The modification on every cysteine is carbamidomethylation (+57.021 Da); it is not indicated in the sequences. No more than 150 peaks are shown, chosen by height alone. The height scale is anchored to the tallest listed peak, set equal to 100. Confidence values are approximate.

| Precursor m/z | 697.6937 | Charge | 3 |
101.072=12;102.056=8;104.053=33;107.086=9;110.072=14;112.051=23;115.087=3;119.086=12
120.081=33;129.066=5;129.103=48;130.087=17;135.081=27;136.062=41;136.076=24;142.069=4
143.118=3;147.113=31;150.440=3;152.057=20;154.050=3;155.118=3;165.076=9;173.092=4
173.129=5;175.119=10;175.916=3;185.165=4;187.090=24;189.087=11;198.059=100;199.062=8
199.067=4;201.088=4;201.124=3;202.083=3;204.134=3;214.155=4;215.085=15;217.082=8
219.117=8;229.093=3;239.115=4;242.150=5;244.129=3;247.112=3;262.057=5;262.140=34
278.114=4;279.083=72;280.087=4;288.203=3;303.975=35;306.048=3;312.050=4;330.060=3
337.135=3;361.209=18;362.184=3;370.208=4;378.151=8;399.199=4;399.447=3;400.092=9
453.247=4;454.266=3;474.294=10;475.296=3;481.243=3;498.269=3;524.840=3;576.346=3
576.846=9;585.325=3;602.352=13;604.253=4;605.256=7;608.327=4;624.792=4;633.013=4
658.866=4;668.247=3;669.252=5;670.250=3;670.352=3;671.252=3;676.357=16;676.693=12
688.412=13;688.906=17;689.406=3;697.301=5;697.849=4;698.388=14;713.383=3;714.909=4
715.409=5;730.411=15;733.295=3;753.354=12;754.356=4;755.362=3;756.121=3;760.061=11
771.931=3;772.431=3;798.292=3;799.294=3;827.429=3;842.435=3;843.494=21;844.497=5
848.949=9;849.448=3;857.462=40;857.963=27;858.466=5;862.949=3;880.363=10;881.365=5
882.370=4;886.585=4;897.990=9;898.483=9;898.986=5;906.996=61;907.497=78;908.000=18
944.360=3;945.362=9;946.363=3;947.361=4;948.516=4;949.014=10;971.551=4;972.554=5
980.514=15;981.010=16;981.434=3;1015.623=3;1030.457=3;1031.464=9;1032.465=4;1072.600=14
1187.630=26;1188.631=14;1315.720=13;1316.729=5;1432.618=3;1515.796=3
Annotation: 147.113 -> y1 +K; 262.140 -> y2 +D; 361.209 -> y3 +V; 474.294 -> y4 +I; 602.352 -> y5 +Q; 730.411 -> y6 +Q; 843.494 -> y7 +L; 971.551 -> y8 +Q; 1072.600 -> y9 +T; 1187.630 -> y10 +D; 1315.720 -> y11 +K; 714.909 -> y12^2 +L; 771.931 -> y13^2 +N; 857.462 -> y15^2 +GN; 906.996 -> y16^2 +V; 980.514 -> y17^2 +M(ox); 279.083 -> b2 +MM(ox); 378.151 -> b3 +V; 624.792 -> b11^2; 129.103 -> y1-18; 130.087 -> y1-17; 244.129 -> y2-18; 585.325 -> y5-17; 713.383 -> y6-17; 848.949 -> y15-17^2; 897.990 -> y16-18^2; 948.516 -> y17-64^2; 215.085 -> b2-64; 676.357 -> precursor-64^3; 370.208 -> internal-QLQ; 399.199 -> internal-GNNL; 498.269 -> internal-QLQQ; 101.072 -> imm Q; 104.053 -> imm M; 280.087 -> b2 M+1; 475.296 -> y4 M+1; 676.693 -> precursor-64^3 M+1; 715.409 -> y12^2 M+1; 772.431 -> y13^2 M+1; 844.497 -> y7 M+1; 849.448 -> y15-17^2 M+1; 857.963 -> y15^2 M+1; 858.466 -> y15^2 M+2; 907.497 -> y16^2 M+1; 908.000 -> y16^2 M+2; 972.554 -> y8 M+1; 981.010 -> y17^2 M+1; 1188.631 -> y10 M+1; 1316.729 -> y11 M+1
Candidate: MM(ox)VGNNLKDTQLQQIVDK - 0.95
PTMs: oxidation on M2 | Elemental formula: C87H151N25O30S2 | Calculated mass: 2090.0500 Da | Share of listed intensity explained: 50% | Bond coverage: 16 of 17 | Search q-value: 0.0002 | Taxon: Mus musculus | Precursor neutral mass: 2090.059 Da
Likely also present: THNSALEYNIFEGM(ox)ECR, 3+, precursor 696.31. Ions: 175.119 -> y1; 239.115 -> b2; 668.247 -> y5; 753.354 -> b7; 944.360 -> y7; 1030.457 -> b9

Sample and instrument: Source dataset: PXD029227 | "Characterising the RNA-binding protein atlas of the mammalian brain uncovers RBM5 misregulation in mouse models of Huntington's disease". The sample derives from Mus musculus. Recorded for this sample: material: brain hemisphere dissociated cells; genotype: wild type (R6/2 littermate); treatment: UV cross-linked (254 nm); extract: oligo(dT) pull-down of RNA-bound peptides; method: Q Exactive HF, C18 nanoLC, DDA. Protease for the digest: trypsin. The fragments were produced by HCD.